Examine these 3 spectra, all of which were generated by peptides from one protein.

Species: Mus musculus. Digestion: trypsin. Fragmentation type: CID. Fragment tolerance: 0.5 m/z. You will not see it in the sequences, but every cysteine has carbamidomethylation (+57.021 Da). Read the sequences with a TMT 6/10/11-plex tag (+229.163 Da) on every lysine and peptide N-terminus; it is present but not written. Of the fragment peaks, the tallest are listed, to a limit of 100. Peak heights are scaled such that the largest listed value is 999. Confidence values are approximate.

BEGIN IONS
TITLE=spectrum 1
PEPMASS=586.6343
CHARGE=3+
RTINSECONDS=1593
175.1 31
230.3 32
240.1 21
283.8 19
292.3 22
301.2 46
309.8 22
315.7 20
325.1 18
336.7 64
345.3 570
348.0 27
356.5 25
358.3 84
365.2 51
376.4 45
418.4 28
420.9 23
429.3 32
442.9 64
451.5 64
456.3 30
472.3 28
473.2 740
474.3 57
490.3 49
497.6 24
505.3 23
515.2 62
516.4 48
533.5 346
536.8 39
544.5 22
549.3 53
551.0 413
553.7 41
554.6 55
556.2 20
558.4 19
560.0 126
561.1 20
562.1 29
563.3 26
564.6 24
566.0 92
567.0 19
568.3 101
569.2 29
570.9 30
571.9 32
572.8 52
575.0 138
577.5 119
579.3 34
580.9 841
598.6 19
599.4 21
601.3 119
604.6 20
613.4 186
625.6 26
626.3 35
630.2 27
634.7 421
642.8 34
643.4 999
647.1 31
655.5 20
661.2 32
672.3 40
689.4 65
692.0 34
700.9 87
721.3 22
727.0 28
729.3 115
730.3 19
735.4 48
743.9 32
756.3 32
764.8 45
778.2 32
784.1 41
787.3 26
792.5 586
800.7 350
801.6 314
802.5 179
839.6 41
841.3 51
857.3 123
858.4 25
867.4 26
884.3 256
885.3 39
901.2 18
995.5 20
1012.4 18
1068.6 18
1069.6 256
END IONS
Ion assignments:
  175.1 y1
  345.3 y5++
  358.3 b1
  473.2 b2
  474.3 b2 M+1
  533.5 y4
  580.9 prec-H2O+++
  601.3 b3
  613.4 b8++
  643.4 y10++
  689.4 y5
  700.9 y11++
  729.3 b4
  730.3 b4 M+1
  792.5 b11++
  857.3 b5
  858.4 b5 M+1
  884.3 y7-NH3
  885.3 y7-NH3 M+1
  1069.6 b7
Sequence: QDQQQPDRPFNR 99%

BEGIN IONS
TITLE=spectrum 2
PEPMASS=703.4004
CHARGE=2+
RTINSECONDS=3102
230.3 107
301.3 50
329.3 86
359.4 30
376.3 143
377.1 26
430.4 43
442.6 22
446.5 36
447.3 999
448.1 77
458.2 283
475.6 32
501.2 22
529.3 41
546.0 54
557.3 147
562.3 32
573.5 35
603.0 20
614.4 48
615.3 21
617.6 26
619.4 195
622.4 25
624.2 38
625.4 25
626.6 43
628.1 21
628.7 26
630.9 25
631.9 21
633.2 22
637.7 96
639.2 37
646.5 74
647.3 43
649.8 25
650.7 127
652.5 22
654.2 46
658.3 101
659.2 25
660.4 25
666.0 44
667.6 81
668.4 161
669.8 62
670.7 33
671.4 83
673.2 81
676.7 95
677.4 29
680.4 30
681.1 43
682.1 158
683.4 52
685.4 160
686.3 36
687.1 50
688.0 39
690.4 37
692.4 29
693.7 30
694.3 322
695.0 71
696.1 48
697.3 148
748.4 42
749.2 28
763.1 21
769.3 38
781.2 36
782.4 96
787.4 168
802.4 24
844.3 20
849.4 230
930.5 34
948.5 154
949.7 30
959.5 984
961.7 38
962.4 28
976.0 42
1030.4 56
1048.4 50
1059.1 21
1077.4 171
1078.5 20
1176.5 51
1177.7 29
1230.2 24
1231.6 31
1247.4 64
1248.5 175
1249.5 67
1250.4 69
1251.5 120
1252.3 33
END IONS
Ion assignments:
  301.3 a1
  329.3 b1
  376.3 y1
  377.1 y1 M+1
  447.3 y2
  458.2 b2
  529.3 a3
  557.3 b3
  562.3 y3
  619.4 y4
  658.3 b4
  659.2 b4 M+1
  694.3 prec-H2O++
  748.4 y5
  769.3 b5-H2O
  787.4 b5
  849.4 y6
  930.5 y7-H2O
  948.5 y7
  949.7 y7 M+1
  959.5 b7
  1030.4 b8
  1077.4 y8
  1078.5 y8 M+1
Sequence: VEVTEGDAK 99%

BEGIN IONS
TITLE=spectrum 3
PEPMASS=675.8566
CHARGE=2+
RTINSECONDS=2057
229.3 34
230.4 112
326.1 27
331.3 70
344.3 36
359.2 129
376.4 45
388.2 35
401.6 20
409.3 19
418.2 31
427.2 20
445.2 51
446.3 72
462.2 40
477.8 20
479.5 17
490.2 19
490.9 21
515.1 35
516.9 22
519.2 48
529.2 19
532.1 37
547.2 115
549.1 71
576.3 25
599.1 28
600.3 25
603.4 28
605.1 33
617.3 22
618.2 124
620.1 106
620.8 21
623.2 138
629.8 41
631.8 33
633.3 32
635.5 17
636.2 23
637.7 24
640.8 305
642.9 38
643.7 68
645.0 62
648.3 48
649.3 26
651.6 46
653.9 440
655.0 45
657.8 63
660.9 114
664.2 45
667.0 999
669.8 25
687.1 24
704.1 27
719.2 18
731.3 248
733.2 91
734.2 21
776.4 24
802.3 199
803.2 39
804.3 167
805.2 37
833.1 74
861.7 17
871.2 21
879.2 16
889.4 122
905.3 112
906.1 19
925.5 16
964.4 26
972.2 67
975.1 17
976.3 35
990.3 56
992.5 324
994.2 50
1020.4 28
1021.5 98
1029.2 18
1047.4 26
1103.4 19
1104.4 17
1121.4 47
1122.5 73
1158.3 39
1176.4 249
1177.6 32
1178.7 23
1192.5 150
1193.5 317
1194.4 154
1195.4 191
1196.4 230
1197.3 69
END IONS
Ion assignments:
  359.2 b1
  462.2 y4
  519.2 a3
  532.1 y5-NH3
  547.2 b3
  549.1 y5
  618.2 b4
  620.1 y6
  667.0 prec-H2O++
  731.3 b5
  733.2 y7
  734.2 y7 M+1
  802.3 b6
  803.2 b6 M+1
  804.3 y8
  805.2 y8 M+1
  889.4 b7
  905.3 y9
  992.5 y10
  1047.4 b9
  1176.4 b10
Sequence: ESTALASTGER 99%

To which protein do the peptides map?
PHD finger protein 3 (Phf3, B2RQG2).